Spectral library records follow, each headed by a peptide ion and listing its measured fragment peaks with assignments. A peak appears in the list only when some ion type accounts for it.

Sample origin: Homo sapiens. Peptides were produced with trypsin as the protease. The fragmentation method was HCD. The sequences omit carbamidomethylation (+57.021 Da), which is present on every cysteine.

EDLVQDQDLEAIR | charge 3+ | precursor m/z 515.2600
    m/z 175.119 intensiteit 397 y1
    m/z 227.067 intensiteit 122 b2-H2O
    m/z 245.077 intensiteit 116 b2
    m/z 288.203 intensiteit 126 y2
    m/z 340.150 intensiteit 128 b3-H2O
    m/z 358.160 intensiteit 186 b3
    m/z 359.240 intensiteit 558 y3
    m/z 439.219 intensiteit 215 b4-H2O
    m/z 457.231 intensiteit 123 b4
    m/z 470.272 intensiteit 87 y4-H2O
    m/z 487.179 intensiteit 105 int QDQD
    m/z 488.283 intensiteit 1000 y4
    m/z 601.368 intensiteit 332 y5
    m/z 716.393 intensiteit 392 y6
Chance of being right: 99%